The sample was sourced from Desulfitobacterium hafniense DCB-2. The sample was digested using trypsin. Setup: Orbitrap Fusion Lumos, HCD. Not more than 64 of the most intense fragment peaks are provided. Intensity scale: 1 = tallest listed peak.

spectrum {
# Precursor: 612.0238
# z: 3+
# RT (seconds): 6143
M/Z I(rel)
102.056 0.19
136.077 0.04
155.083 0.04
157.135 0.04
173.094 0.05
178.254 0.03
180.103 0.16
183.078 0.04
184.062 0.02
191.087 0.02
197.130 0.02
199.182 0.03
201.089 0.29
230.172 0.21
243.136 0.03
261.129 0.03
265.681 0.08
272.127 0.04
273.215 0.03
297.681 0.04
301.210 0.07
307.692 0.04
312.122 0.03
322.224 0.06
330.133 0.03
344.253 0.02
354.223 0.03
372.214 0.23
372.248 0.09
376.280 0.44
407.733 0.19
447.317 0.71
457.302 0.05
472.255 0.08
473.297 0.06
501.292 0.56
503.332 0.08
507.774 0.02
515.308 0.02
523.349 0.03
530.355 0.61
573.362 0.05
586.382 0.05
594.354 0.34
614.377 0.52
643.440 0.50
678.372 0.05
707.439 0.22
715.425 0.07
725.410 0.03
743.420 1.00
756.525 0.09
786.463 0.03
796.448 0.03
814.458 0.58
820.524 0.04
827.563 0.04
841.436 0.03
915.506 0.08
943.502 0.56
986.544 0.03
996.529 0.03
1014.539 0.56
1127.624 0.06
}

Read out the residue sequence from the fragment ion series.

The 3+ precursor at m/z 612.0238 corresponds to a neutral mass of 1833.050 Da.

y ladder from the C-terminus, baseline water + proton = 19.018:
y1 376.280: +357.262 = K(+229.16)
y2 447.317: +71.037 = A
y3 594.354: +147.037 = M(+15.99)
y4 707.439: +113.085 = L/I
y5 820.524: +113.085 = L/I
From the final y ion to the full peptide (MH+): 1013.53 = residues not identified by this step

With a proton (1.007) as the starting point, the b ladder from the N-terminus reads:
b1 301.210: +300.203 = A with the terminal +229.16
b2 372.248: +71.038 = A
b3 501.292: +129.044 = E
b4 614.377: +113.085 = L/I
b5 743.420: +129.043 = E
b6 814.458: +71.038 = A
b7 943.502: +129.044 = E
b8 1014.539: +71.037 = A
b9 1127.624: +113.085 = L/I

This spectrum was matched to [TMT6plex]-AAEIEAEAILM[Oxidation]AK[TMT6plex], which has a computed mass of 1833.032 Da. Caveat: nothing in these steps tells L from I.

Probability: 99%
Explained peaks: imm E 102.06, int. AE-CO 173.09, int. AE-H2O 183.08, int. AE 201.09, tag ion 230.17, int. EI 243.14, int. LM[Oxidation] 261.13, y3-CH4SO++ 265.68, int. AEA 272.13, a1+ 273.22, y3++ 297.68, b1+ 301.21, int. EAE-H2O 312.12, y4-CH4SO++ 322.22, int. EAE 330.13, a2+ 344.25, y4++ 354.22, b2+ 372.25, y1+ 376.28, y2+ 447.32, a3+ 473.30, b3+ 501.29, y3-CH4SO+ 530.36, a4+ 586.38, y3+ 594.35, b4+ 614.38, y4-CH4SO+ 643.44, y4+ 707.44, a5+ 715.43, b5-H2O+ 725.41, b5+ 743.42, y5-CH4SO+ 756.53, a6+ 786.46, b6-H2O+ 796.45, b6+ 814.46, y5+ 820.52, y6-CH4SO+ 827.56, a7+ 915.51, b7+ 943.50, a8+ 986.54, b8-H2O+ 996.53, b8+ 1014.54, b9+ 1127.62